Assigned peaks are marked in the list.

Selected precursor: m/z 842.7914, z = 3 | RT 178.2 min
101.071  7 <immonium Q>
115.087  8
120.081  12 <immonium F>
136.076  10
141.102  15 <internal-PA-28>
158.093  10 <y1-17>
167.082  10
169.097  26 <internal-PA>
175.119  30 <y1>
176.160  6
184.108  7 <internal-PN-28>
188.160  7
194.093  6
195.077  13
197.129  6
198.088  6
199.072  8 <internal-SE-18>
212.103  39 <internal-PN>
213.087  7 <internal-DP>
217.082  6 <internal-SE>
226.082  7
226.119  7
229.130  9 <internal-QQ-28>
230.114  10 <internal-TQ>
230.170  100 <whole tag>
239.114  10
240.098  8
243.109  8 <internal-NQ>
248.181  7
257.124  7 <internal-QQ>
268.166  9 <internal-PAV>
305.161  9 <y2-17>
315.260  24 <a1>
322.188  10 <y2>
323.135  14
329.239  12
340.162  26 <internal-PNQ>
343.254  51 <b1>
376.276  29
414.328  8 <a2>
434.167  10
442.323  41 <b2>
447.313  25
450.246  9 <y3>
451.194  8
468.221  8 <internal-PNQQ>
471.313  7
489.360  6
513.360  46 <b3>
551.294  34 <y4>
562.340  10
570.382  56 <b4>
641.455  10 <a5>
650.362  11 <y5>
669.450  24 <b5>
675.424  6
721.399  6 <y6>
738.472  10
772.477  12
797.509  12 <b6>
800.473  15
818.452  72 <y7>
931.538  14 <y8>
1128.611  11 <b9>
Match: (+229.16)-LVAGVQSEDPNQQLPAVTQFR (prob. 99%)
Modifications: a TMT 6/10/11-plex tag on the N-terminus
Chemical formula: C108[13C]4H181N30[15N]O35
Mass error: +3.3 ppm
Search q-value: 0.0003
Measured neutral mass: 2525.352 Da
Residues whose order the peaks leave open: S7-D9, P10-Q13

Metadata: Sample organism: Emiliania huxleyi. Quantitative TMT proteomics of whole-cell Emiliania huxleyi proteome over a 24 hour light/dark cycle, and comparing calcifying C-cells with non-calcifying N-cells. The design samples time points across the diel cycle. Proteolytic enzyme: trypsin. Mass spectrometer Q Exactive HF, fragmentation HCD.